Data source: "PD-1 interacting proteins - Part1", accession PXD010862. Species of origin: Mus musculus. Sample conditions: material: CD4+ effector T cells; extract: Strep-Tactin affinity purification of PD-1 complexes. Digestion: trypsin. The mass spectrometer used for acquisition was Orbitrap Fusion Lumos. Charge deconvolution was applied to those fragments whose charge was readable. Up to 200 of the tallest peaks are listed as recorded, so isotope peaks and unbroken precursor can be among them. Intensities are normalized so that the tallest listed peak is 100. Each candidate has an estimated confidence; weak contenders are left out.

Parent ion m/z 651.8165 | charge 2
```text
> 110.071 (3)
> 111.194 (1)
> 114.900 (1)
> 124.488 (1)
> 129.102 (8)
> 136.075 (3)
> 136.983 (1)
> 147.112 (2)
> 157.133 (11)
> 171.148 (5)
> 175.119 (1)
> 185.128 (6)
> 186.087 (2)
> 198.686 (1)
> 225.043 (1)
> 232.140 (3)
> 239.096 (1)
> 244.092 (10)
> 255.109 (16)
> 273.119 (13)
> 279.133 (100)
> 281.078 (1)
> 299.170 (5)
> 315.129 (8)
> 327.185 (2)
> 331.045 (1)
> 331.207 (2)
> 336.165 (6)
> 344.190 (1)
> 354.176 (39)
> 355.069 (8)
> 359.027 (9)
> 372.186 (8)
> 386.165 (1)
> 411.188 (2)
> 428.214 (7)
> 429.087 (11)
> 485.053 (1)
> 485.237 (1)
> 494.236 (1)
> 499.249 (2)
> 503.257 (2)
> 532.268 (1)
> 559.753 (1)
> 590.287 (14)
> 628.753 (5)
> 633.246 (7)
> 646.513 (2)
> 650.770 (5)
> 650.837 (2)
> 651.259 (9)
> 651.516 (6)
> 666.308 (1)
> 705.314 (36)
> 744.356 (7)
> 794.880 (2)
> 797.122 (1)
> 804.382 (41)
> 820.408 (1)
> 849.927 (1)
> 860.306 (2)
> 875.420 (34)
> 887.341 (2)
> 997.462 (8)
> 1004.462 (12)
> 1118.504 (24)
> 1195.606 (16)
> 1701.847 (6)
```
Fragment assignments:
175.119,y1 +R
232.140,y2 +G
331.207,y3 +V
503.257,y5 +GD
590.287,y6 +S
705.314,y7 +D
804.382,y8 +V
875.420,y9 +A
1004.462,y10 +E
1118.504,y11 +N
559.753,y11^2
185.128,b2 +AI
299.170,b3 +N
428.214,b4 +E
499.249,b5 +A
411.188,b4-NH3
157.133,a2
315.129,internal-NEA
Match: AINEAVDSGDVGR
Match probability: 0.99
Modifications: none | Elemental formula: C52H87N17O22 | Monoisotopic mass: 1301.6212 Da | Precursor error: -2.1 ppm | Matched intensity: 38% | Cleavages seen: 10 of 12 | Neutral mass: 1301.618 Da